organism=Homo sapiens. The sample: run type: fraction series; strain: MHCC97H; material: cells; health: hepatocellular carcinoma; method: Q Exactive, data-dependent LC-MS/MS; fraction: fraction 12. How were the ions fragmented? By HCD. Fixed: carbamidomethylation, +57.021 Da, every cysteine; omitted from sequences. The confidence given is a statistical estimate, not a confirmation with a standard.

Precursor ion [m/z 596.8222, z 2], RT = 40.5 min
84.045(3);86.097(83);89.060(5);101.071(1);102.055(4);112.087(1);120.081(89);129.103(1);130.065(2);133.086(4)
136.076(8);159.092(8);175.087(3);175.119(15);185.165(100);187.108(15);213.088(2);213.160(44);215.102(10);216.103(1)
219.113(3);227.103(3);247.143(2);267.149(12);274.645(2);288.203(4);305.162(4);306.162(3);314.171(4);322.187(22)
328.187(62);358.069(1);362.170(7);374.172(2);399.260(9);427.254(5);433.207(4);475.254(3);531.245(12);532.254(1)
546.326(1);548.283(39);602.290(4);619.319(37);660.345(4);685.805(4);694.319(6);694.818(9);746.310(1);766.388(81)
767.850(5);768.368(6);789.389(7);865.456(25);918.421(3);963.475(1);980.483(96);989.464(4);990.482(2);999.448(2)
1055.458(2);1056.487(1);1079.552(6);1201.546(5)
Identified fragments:
| m/z | ion |
|---|---|
| 175.119 | y1+ +R |
| 322.187 | y2+ +F |
| 548.283 | y4+ +PE |
| 619.319 | y5+ +A |
| 766.388 | y6+ +F |
| 865.456 | y7+ +V |
| 980.483 | y8+ +D |
| 1079.552 | y9+ +V |
| 213.160 | b2+ +LV |
| 328.187 | b3+ +D |
| 427.254 | b4+ +V |
| 305.162 | y2-NH3+ |
| 602.290 | y5-NH3+ |
| 185.165 | a2+ |
| 399.260 | a4+ |
| 187.108 | int. VD-CO |
| 215.102 | int. VD |
| 219.113 | int. FA |
| 227.103 | int. PE |
| 247.143 | int. VF |
| 314.171 | int. VDV |
| 362.170 | int. DVF |
| 374.172 | int. PEF |
| 433.207 | int. DVFA |
| 84.045 | immonium E-H2O |
| 86.097 | immonium L/I |
| 102.055 | immonium E |
| 112.087 | immonium R-NH3 |
| 120.081 | immonium F |
Best candidate: LVDVFAPEFR
Confidence in the match: very strong, 99%
Not ruled out: n/a
Modified residues: none | Formula: C57H85N13O15 | Calculated monoisotopic mass: 1191.6288 Da | Precursor error: +0.9 ppm | Explained intensity: 85% | From protein: WASH complex subunit 4 (WASHC4, Q2M389) | Residues: 994-1003 | Residues whose order the peaks leave open: P7-E8